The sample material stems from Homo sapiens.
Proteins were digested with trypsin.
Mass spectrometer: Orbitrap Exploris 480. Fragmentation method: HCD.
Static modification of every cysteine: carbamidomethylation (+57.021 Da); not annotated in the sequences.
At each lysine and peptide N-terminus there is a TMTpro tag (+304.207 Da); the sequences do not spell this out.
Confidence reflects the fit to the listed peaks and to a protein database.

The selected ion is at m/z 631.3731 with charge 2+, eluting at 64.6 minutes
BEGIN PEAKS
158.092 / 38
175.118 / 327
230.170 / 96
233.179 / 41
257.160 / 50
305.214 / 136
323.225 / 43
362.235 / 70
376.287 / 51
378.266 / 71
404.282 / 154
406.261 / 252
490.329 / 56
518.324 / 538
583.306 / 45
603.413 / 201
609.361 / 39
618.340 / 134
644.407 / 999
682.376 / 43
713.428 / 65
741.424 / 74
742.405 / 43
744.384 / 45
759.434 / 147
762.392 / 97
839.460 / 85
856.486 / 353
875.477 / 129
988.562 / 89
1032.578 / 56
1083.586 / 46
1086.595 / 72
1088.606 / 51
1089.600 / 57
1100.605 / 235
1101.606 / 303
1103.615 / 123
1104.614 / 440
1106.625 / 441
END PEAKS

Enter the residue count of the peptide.
Length: 9 residues.

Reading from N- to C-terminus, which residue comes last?
Arginine (R)

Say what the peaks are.
158.092 y1-NH3
175.118 y1
257.160 y2-NH3
305.214 tag ion
378.266 a1
406.261 b1
583.306 internal PDGSLL
618.340 b3
644.407 y6
741.424 y7-H2O
742.405 y7-NH3
744.384 b5-H2O
759.434 y7
762.392 b5
839.460 y8-NH3
856.486 y8
875.477 b6
988.562 b7

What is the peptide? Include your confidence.
1. TPDGSLLVR, near certain

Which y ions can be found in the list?
y1, y6, y7 and y8.

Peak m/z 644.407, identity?
The ion y6 accounts for m/z 644.407: the last 6 residues (GSLLVR), charge 1+.

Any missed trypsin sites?
None present.